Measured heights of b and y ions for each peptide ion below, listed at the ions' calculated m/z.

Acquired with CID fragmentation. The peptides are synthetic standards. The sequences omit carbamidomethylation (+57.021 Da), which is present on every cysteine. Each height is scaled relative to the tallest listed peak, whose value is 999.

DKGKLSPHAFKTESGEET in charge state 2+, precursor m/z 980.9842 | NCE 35
[301.151,7] "b3+"
[378.151,3] "y3+"
[429.246,57] "b4+"
[435.172,7] "y4+"
[514.233,55] "y9++"
[522.204,30] "y5+"
[541.293,7] "b10++"
[542.330,62] "b5+"
[605.341,7] "b11++"
[618.281,6] "y11++"
[629.362,159] "b6+"
[651.247,22] "y6+"
[655.864,5] "b12++"
[710.323,7] "y13++"
[720.386,81] "b13++"
[726.414,43] "b7+"
[752.294,63] "y7+"
[763.902,80] "b14++"
[766.865,10] "y14++"
[792.412,68] "b15++"
[830.912,66] "y15++"
[856.934,476] "b16++"
[859.423,429] "y16++"
[863.473,289] "b8+"
[880.389,206] "y8+"
[921.455,973] "b17++"
[923.471,999] "y17++"
[934.510,220] "b9+"
[1027.458,228] "y9+"
[1081.579,212] "b10+"
[1098.495,179] "y10+"
[1209.674,205] "b11+"
[1235.554,128] "y11+"
[1310.722,31] "b12+"
[1332.607,531] "y12+"
[1419.639,234] "y13+"
[1439.764,143] "b13+"
[1526.796,12] "b14+"
[1532.723,125] "y14+"
[1583.818,11] "b15+"
[1660.818,14] "y15+"
[1712.860,7] "b16+"
[1717.839,24] "y16+"

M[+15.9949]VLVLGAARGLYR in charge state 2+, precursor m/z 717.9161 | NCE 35
[247.111,81] "b2+"
[338.182,70] "y2+"
[360.195,419] "b3+"
[368.217,30] "y6++"
[432.246,136] "y8++"
[451.266,43] "y3+"
[459.264,654] "b4+"
[464.276,45] "b9++"
[488.788,73] "y9++"
[508.288,466] "y4+"
[538.322,121] "y10++"
[549.329,13] "b11++"
[572.348,290] "b5+"
[594.864,178] "y11++"
[629.369,64] "b6+"
[630.860,90] "b12++"
[644.398,183] "y12++"
[664.389,102] "y5+"
[700.406,999] "b7+"
[735.426,23] "y6+"
[771.443,53] "b8+"
[806.463,36] "y7+"
[863.485,343] "y8+"
[927.544,178] "b9+"
[976.569,131] "y9+"
[984.566,62] "b10+"
[1075.637,106] "y10+"
[1097.650,167] "b11+"
[1188.721,51] "y11+"
[1260.713,467] "b12+"
[1287.790,5] "y12+"

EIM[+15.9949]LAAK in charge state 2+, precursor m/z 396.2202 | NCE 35
[147.113,160] "y1+"
[218.150,784] "y2+"
[243.134,98] "b2+"
[275.157,111] "y5++"
[289.187,396] "y3+"
[331.699,317] "y6++"
[390.169,225] "b3+"
[402.271,351] "y4+"
[503.253,55] "b4+"
[549.307,150] "y5+"
[574.291,999] "b5+"
[645.328,20] "b6+"
[662.391,27] "y6+"

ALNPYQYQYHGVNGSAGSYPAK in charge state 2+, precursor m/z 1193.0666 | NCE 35
[396.224,38] "b4+"
[478.266,86] "y4+"
[554.275,18] "y12++"
[565.298,24] "y5+"
[622.320,185] "y6+"
[687.346,16] "b6+"
[693.357,125] "y7+"
[768.365,38] "y15++"
[774.865,44] "b13++"
[780.389,96] "y8+"
[803.376,49] "b14++"
[837.410,357] "y9+"
[850.409,212] "b7+"
[951.453,515] "y10+"
[954.437,38] "b18++"
[978.468,58] "b8+"
[1035.969,302] "b19++"
[1050.521,160] "y11+"
[1084.495,54] "b20++"
[1107.543,999] "y12+"
[1120.014,202] "b21++"
[1141.531,305] "b9+"
[1157.548,280] "y21++"
[1244.602,892] "y13+"
[1278.590,789] "b10+"
[1407.665,391] "y14+"
[1434.680,329] "b12+"
[1535.724,217] "y15+"
[1548.723,163] "b13+"
[1605.745,210] "b14+"
[1698.787,461] "y16+"
[1907.867,151] "b18+"

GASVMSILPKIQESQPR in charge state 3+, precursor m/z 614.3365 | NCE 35
[175.119,1] "y1+"
[216.098,7] "b3+"
[244.135,2] "y4++"
[272.172,35] "y2+"
[315.166,31] "b4+"
[372.685,10] "y6++"
[400.230,20] "y3+"
[429.227,22] "y7++"
[446.207,59] "b5+"
[487.262,35] "y4+"
[492.781,4] "b10++"
[493.275,12] "y8++"
[533.239,52] "b6+"
[541.801,506] "y9++"
[549.323,14] "b11++"
[598.343,288] "y10++"
[616.305,1] "y5+"
[646.323,81] "b7+"
[654.885,222] "y11++"
[698.401,474] "y12++"
[721.390,56] "b14++"
[744.363,24] "y6+"
[759.407,99] "b8+"
[763.922,999] "y13++"
[785.419,76] "b15++"
[813.456,95] "y14++"
[856.972,62] "y15++"
[857.448,85] "y7+"
[984.555,5] "b10+"
[985.543,3] "y8+"
[1082.595,25] "y9+"
[1097.639,8] "b11+"
[1225.697,1] "b12+"

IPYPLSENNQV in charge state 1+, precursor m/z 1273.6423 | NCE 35
[374.207,7] "b3+"
[471.260,59] "b4+"
[474.231,7] "y4+"
[584.344,90] "b5+"
[603.273,14] "y5+"
[671.376,33] "b6+"
[690.305,34] "y6+"
[800.419,126] "b7+"
[803.389,17] "y7+"
[900.442,999] "y8+"
[914.462,123] "b8+"
[1028.505,208] "b9+"
[1063.505,332] "y9+"
[1156.563,327] "b10+"
[1160.558,276] "y10+"

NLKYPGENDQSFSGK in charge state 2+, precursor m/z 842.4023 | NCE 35
[291.166,10] "y3+"
[356.229,48] "b3+"
[384.680,1] "y7++"
[401.708,6] "b7++"
[438.235,6] "y4+"
[441.701,1] "y8++"
[516.243,1] "b9++"
[519.293,349] "b4+"
[525.267,12] "y5+"
[580.273,4] "b10++"
[583.260,16] "y11++"
[616.345,10] "b5+"
[623.789,3] "b11++"
[653.325,60] "y6+"
[664.791,45] "y12++"
[673.367,3] "b6+"
[697.323,1] "b12++"
[728.839,234] "y13++"
[740.839,3] "b13++"
[768.352,13] "y7+"
[769.350,11] "b14++"
[785.381,42] "y14++"
[802.409,23] "b7+"
[882.395,37] "y8+"
[916.452,4] "b8+"
[1011.438,14] "y9+"
[1031.479,60] "b9+"
[1068.459,53] "y10+"
[1159.538,11] "b10+"
[1165.512,999] "y11+"
[1246.570,9] "b11+"
[1328.575,355] "y12+"
[1393.638,15] "b12+"
[1456.670,29] "y13+"
[1480.670,10] "b13+"
[1537.692,5] "b14+"

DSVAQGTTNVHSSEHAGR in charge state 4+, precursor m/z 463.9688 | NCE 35
[147.417,1] "y4+++"
[152.092,1] "y3++"
[175.119,23] "y1+"
[190.431,1] "y5+++"
[203.066,33] "b2+"
[219.442,1] "y6+++"
[220.622,1] "y4++"
[232.140,1] "y2+"
[285.143,22] "y5++"
[294.139,2] "y8+++"
[302.135,51] "b3+"
[303.178,11] "y3+"
[327.162,6] "y9+++"
[328.659,4] "y6++"
[365.176,7] "y10+++"
[372.175,4] "y7++"
[373.172,53] "b4+"
[398.859,23] "y11+++"
[432.541,27] "y12+++"
[440.705,24] "y8++"
[451.548,467] "y13+++"
[490.239,4] "y9++"
[494.234,270] "y14+++"
[501.230,26] "b5+"
[517.566,8] "b15+++"
[517.913,999] "y15+++"
[541.245,4] "b16+++"
[547.260,5] "y10++"
[550.936,351] "y16+++"
[555.762,2] "b11++"
[558.252,7] "b6+"
[560.252,3] "b17+++"
[569.279,3] "y5+"
[579.947,5] "y17+++"
[597.784,15] "y11++"
[599.278,5] "b12++"
[648.308,8] "y12++"
[656.311,1] "y6+"
[659.299,3] "b7+"
[676.819,121] "y13++"
[740.848,9] "y14++"
[743.343,1] "y7+"
[760.347,1] "b8+"
[776.367,2] "y15++"
[811.364,1] "b16++"
[869.417,1] "y17++"
[874.390,1] "b9+"
[880.402,1] "y8+"

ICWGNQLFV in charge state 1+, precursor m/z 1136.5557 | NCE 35
[378.239,10] "y3+"
[460.201,36] "b3+"
[506.297,34] "y4+"
[517.223,27] "b4+"
[620.340,15] "y5+"
[631.266,69] "b5+"
[677.362,48] "y6+"
[759.324,373] "b6+"
[863.441,558] "y7+"
[872.408,842] "b7+"
[1019.477,999] "b8+"
[1023.472,30] "y8+"